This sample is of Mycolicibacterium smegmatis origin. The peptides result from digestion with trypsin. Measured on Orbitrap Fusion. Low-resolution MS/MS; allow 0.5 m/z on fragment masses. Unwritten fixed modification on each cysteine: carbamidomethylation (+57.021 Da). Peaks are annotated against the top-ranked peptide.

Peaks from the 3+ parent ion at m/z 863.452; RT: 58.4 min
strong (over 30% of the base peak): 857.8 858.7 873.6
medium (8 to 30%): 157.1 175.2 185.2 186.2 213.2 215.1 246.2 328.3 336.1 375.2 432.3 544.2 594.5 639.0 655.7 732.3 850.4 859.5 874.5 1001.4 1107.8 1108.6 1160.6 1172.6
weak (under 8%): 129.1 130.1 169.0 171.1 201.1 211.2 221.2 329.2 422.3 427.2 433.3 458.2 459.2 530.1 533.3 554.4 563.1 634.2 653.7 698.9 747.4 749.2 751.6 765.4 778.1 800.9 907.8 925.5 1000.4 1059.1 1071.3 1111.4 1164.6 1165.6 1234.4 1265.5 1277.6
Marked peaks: 175.2 y1 +R, 246.2 y2 +A, 375.2 y3 +E, 747.4 y7, 1160.6 y11, 858.7 y17 2+, 873.6 b7, 544.2 b9 2+ +GR, 765.4 b14 2+, 800.9 b15 2+ +A, 1107.8 b21 2+, 157.1 y1-H2O, 129.1 a1, 874.5 b7 isotope
Shortlist:
1. RILVEFDGRPSASTALQTGVDEAR, probability 90%
Mods: none; Calculated monoisotopic mass: 2587.3354 Da; Share of listed intensity explained: 40%; Cleavages seen: 9 of 23; From protein: Universal stress protein family protein (MSMEG_5245, A0R2V3); Location: 144-167; Taxon: Mycolicibacterium smegmatis; Measured neutral mass: 2587.334 Da